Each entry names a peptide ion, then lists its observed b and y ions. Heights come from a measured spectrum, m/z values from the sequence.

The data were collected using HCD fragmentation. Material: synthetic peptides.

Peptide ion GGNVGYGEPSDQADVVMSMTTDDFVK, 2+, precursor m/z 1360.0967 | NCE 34
115.050 117 b_2
147.113 370 y_1
229.093 924 b_3
246.181 279 y_2
328.162 298 b_4
385.183 259 b_5
393.250 476 y_3
508.277 517 y_4
548.246 142 b_6
605.268 85 b_7
623.304 314 y_5
724.351 540 y_6
734.310 213 b_8
825.399 651 y_7
956.439 325 y_8
1043.471 999 y_9
1174.512 805 y_10
1273.580 796 y_11
1372.649 400 y_12
1487.676 233 y_13
1558.713 309 y_14
1686.771 192 y_15
1985.883 301 y_18

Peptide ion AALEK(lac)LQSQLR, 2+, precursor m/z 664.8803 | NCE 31
143.081 250 b_2
175.119 366 y_1
256.166 249 b_3
288.203 158 y_2
293.166 11 b_5++
372.722 6 y_6++
385.208 141 b_4
416.262 130 y_3
457.253 34 b_8++
472.780 76 y_7++
503.294 524 y_4
537.301 20 y_8++
577.824 8 b_10++
585.324 164 b_5
593.843 59 y_9++
629.362 29 y_10++
631.352 806 y_5
698.408 44 b_6
744.436 999 y_6
826.467 22 b_7
913.499 11 b_8
944.552 695 y_7
1041.557 6 b_9
1073.595 484 y_8
1186.679 154 y_9
1257.716 7 y_10

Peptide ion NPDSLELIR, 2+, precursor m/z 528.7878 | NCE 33
175.119 379 y_1
212.103 145 b_2
288.203 227 y_2
327.130 43 b_3
401.287 416 y_3
414.162 26 b_4
471.766 358 y_8++
530.330 999 y_4
643.414 308 y_5
730.446 821 y_6
845.473 655 y_7
942.525 94 y_8

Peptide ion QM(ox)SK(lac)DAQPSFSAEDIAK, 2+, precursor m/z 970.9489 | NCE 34
147.113 130 y_1
218.150 129 y_2
276.101 125 b_2
331.234 90 y_3
363.133 131 b_3
446.261 137 y_4
563.249 30 b_4
575.304 114 y_5
646.341 126 y_6
733.373 150 y_7
749.313 43 b_6
880.441 95 y_8
967.473 103 y_9
1064.526 999 y_10
1192.584 40 y_11
1263.622 159 y_12
1378.649 132 y_13
1665.797 41 y_15

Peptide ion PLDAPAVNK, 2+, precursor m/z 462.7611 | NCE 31
147.113 428 y_1
211.144 500 b_2
261.156 498 y_2
326.171 490 b_3
360.224 279 y_3
397.208 298 b_4
431.261 42 y_4
494.261 22 b_5
528.314 594 y_5
565.298 116 b_6
599.351 582 y_6
714.378 999 y_7
827.462 592 y_8

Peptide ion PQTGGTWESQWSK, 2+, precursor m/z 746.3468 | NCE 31
147.113 621 y_1
226.119 999 b_2
234.145 29 y_2
327.166 351 b_3
384.188 109 b_4
420.224 174 y_3
542.257 233 b_6
548.283 65 y_4
583.267 55 y_10++
635.315 360 y_5
697.820 142 y_12++
764.357 158 y_6
950.437 267 y_7
1051.484 86 y_8
1072.469 34 b_10
1108.506 46 y_9
1165.527 217 y_10
1266.575 264 y_11

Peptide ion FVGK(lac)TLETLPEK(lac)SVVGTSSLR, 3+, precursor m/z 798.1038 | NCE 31
175.119 798 y_1
247.144 68 b_2
288.203 87 y_2
304.166 54 b_3
375.235 206 y_3
504.282 142 b_4
553.314 188 y_10++
563.315 182 y_5
620.336 472 y_6
644.345 15 b_11++
666.362 375 y_12++
718.413 53 b_6
719.405 999 y_7
787.919 199 b_13++
818.473 144 y_8
905.505 399 y_9
948.504 105 b_8
1009.538 100 b_18++
1061.588 294 b_9
1105.621 186 y_10
1331.717 103 y_12

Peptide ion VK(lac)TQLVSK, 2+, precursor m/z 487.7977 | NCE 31
147.113 190 y_1
234.145 402 y_2
300.192 344 b_2
333.213 169 y_3
371.229 34 b_6++
401.239 42 b_3
414.745 5 b_7++
438.263 149 y_7++
446.297 146 y_4
529.298 41 b_4
574.356 67 y_5
642.382 88 b_5
675.404 999 y_6
741.451 13 b_6
875.520 343 y_7

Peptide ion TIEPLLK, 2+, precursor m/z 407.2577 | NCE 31
147.113 473 y_1
215.139 672 b_2
260.197 66 y_2
344.182 641 b_3
373.281 50 y_3
441.234 24 b_4
470.334 327 y_4
554.318 35 b_5
599.376 999 y_5